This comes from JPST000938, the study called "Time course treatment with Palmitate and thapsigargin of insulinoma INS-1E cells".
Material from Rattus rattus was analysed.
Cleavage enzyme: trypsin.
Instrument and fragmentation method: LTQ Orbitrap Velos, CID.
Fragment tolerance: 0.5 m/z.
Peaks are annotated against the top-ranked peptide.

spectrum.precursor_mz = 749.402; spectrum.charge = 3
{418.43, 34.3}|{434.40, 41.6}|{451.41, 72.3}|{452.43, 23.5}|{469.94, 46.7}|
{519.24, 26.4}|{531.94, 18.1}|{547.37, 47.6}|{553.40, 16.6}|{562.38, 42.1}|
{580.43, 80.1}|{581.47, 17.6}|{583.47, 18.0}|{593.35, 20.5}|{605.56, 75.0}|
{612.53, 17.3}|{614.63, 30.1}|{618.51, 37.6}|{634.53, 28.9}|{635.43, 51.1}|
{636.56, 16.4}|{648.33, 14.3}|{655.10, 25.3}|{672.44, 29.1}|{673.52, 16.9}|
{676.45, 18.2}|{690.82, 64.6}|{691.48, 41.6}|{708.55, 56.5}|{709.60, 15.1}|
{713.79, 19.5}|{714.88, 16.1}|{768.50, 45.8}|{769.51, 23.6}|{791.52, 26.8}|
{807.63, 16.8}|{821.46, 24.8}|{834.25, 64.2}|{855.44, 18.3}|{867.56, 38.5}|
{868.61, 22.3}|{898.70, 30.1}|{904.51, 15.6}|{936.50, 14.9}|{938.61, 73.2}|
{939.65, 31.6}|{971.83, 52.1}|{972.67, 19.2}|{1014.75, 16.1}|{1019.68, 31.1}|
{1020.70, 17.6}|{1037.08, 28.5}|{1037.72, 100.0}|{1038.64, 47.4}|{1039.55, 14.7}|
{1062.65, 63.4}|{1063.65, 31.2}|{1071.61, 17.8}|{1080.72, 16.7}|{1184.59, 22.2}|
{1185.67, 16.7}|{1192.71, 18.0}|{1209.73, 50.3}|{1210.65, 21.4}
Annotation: y1 = 451.41; y1 isotope = 452.43; y7^2+ = 531.94; y2 = 580.43; y2 isotope = 581.47; b2 = 583.47; y8^2+ = 605.56; b9-18^2+ or a3 = 612.53; y9^2+ = 655.10; y10^2+ = 690.82; y3 = 708.55; y3 isotope = 709.60; b11^2+ = 713.79; b4 = 768.50; b4 isotope = 769.51; y4 = 821.46; b13^2+ = 834.25; b5 = 867.56; b5 isotope = 868.61; b14^2+ = 898.70; y5 = 936.50; b6 = 938.61; b6 isotope = 939.65; b7 = 1037.72; b7 isotope = 1038.64; y7 = 1062.65; y7 isotope = 1063.65; b8 = 1184.59; b8 isotope = 1185.67; y8-17 = 1192.71; y8 = 1209.73; y8 isotope = 1210.65
Peptide call: [iTRAQ8plex]-YDGQVAVFGS[Dehydrated]DLQEK[iTRAQ8plex] (0.70); [iTRAQ8plex]-YDGQVAVFGSD[Dehydrated]LQEK[iTRAQ8plex] (0.15)